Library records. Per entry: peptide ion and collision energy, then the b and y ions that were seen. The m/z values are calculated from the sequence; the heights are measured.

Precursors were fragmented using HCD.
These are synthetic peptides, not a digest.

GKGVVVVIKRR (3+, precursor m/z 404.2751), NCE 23
m/z: 175.119 i: 2 ion: y1
m/z: 186.124 i: 12 ion: b2
m/z: 385.772 i: 2 ion: y6^2
m/z: 435.306 i: 9 ion: y7^2
m/z: 484.840 i: 5 ion: y8^2
m/z: 513.351 i: 100 ion: y9^2
m/z: 518.853 i: 1 ion: b10^2

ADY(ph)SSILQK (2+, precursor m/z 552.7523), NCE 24
m/z: 147.113 i: 42 ion: y1
m/z: 187.071 i: 53 ion: b2
m/z: 275.171 i: 38 ion: y2
m/z: 388.255 i: 62 ion: y3
m/z: 430.101 i: 55 ion: b3
m/z: 459.720 i: 5 ion: y7^2
m/z: 501.340 i: 16 ion: y4
m/z: 517.133 i: 19 ion: b4
m/z: 517.234 i: 99 ion: y8^2
m/z: 588.372 i: 43 ion: y5
m/z: 604.165 i: 10 ion: b5
m/z: 675.404 i: 69 ion: y6
m/z: 717.249 i: 16 ion: b6
m/z: 830.333 i: 12 ion: b7
m/z: 918.433 i: 100 ion: y7
m/z: 958.392 i: 12 ion: b8
m/z: 1033.460 i: 20 ion: y8

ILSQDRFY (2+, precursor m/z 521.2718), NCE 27
m/z: 182.081 i: 6 ion: y1
m/z: 227.175 i: 40 ion: b2
m/z: 314.207 i: 4 ion: b3
m/z: 329.150 i: 1 ion: y2
m/z: 364.672 i: 1 ion: y5^2
m/z: 408.188 i: 6 ion: y6^2
m/z: 464.730 i: 5 ion: y7^2
m/z: 485.251 i: 4 ion: y3
m/z: 600.278 i: 8 ion: y4
m/z: 713.394 i: 1 ion: b6
m/z: 728.336 i: 9 ion: y5
m/z: 815.368 i: 100 ion: y6
m/z: 860.462 i: 2 ion: b7
m/z: 928.452 i: 18 ion: y7

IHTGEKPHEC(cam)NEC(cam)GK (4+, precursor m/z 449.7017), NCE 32
m/z: 147.113 i: 45 ion: y1
m/z: 204.134 i: 61 ion: y2
m/z: 251.150 i: 100 ion: b2
m/z: 352.198 i: 12 ion: b3
m/z: 364.165 i: 81 ion: y3
m/z: 450.738 i: 9 ion: b8^2
m/z: 493.208 i: 19 ion: y4
m/z: 517.195 i: 26 ion: y8^2
m/z: 538.262 i: 10 ion: b5
m/z: 550.565 i: 11 ion: b14^3
m/z: 561.572 i: 42 ion: y14^3
m/z: 565.721 i: 27 ion: y9^2
m/z: 607.250 i: 18 ion: y5
m/z: 652.296 i: 14 ion: b11^2
m/z: 722.801 i: 13 ion: y12^2
m/z: 767.281 i: 19 ion: y6
m/z: 773.325 i: 16 ion: y13^2
m/z: 896.324 i: 14 ion: y7
m/z: 1130.435 i: 18 ion: y9

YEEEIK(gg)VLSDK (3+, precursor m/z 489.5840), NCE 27
m/z: 147.113 i: 12 ion: y1
m/z: 231.632 i: 2 ion: y4^2
m/z: 262.140 i: 17 ion: y2
m/z: 281.166 i: 4 ion: y5^2
m/z: 293.113 i: 43 ion: b2
m/z: 349.172 i: 72 ion: y3
m/z: 402.235 i: 28 ion: y6^2
m/z: 422.156 i: 14 ion: b3
m/z: 453.714 i: 6 ion: b6^2
m/z: 458.777 i: 16 ion: y7^2
m/z: 462.256 i: 94 ion: y4
m/z: 503.248 i: 2 ion: b7^2
m/z: 523.298 i: 4 ion: y8^2
m/z: 551.198 i: 42 ion: b4
m/z: 561.324 i: 100 ion: y5
m/z: 587.819 i: 12 ion: y9^2
m/z: 652.341 i: 10 ion: y10^2
m/z: 664.282 i: 24 ion: b5
m/z: 803.462 i: 22 ion: y6
m/z: 906.420 i: 9 ion: b6
m/z: 916.546 i: 6 ion: y7
m/z: 1005.489 i: 6 ion: b7
m/z: 1045.589 i: 3 ion: y8

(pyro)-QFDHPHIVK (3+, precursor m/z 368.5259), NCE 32
m/z: 147.113 i: 100 ion: y1
m/z: 180.136 i: 3 ion: y3^2
m/z: 246.181 i: 55 ion: y2
m/z: 248.666 i: 17 ion: y4^2
m/z: 259.108 i: 26 ion: b2
m/z: 297.192 i: 54 ion: y5^2
m/z: 359.265 i: 39 ion: y3
m/z: 365.722 i: 26 ion: y6^2
m/z: 373.156 i: 22 ion: b6^2
m/z: 423.235 i: 16 ion: y7^2
m/z: 429.698 i: 6 ion: b7^2
m/z: 496.324 i: 31 ion: y4
m/z: 511.194 i: 44 ion: b4
m/z: 593.377 i: 77 ion: y5
m/z: 608.246 i: 3 ion: b5
m/z: 745.305 i: 66 ion: b6
m/z: 858.389 i: 5 ion: b7

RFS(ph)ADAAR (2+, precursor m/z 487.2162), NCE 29
m/z: 175.119 i: 55 ion: y1
m/z: 246.156 i: 6 ion: y2
m/z: 304.177 i: 22 ion: b2
m/z: 317.193 i: 100 ion: y3
m/z: 432.220 i: 9 ion: y4
m/z: 503.257 i: 37 ion: y5
m/z: 657.239 i: 24 ion: b5
m/z: 728.276 i: 12 ion: b6
m/z: 799.313 i: 7 ion: b7

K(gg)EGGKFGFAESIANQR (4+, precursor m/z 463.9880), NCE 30
m/z: 175.119 i: 10 ion: y1
m/z: 244.632 i: 3 ion: y4^2
m/z: 303.178 i: 9 ion: y2
m/z: 372.188 i: 8 ion: b2
m/z: 409.711 i: 2 ion: b7^2
m/z: 417.220 i: 43 ion: y3
m/z: 483.246 i: 5 ion: b8^2
m/z: 486.231 i: 2 ion: b4
m/z: 488.258 i: 100 ion: y4
m/z: 518.265 i: 2 ion: y9^2
m/z: 518.764 i: 9 ion: b9^2
m/z: 583.285 i: 9 ion: b10^2
m/z: 601.342 i: 9 ion: y5
m/z: 614.326 i: 4 ion: b5
m/z: 626.801 i: 23 ion: b11^2
m/z: 688.374 i: 10 ion: y6
m/z: 761.394 i: 3 ion: b6
m/z: 818.416 i: 3 ion: b7
m/z: 1036.521 i: 2 ion: b9